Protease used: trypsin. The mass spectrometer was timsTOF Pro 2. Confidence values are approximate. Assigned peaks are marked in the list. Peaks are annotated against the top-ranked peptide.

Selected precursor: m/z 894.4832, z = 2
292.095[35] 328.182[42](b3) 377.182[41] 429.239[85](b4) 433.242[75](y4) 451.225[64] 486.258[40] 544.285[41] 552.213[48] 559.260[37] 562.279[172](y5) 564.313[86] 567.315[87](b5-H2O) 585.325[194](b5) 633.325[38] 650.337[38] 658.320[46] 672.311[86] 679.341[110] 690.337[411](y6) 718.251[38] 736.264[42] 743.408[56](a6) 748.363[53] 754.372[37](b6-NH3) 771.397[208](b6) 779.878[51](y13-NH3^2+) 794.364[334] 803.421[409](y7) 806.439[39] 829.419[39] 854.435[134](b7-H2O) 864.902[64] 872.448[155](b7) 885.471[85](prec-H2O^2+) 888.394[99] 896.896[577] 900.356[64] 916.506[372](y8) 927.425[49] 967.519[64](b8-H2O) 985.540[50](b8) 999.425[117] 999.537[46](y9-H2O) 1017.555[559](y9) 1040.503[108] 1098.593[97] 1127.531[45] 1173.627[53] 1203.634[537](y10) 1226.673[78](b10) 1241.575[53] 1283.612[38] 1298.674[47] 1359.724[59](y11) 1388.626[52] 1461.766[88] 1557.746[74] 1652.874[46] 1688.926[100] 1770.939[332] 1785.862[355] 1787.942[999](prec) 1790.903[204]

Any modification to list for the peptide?
Yes. To report: formylation on K5.

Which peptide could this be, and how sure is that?
VLDTK(+27.99)WTLLQEQGTK
Confidence in the match: 90%
Alternative assignments: none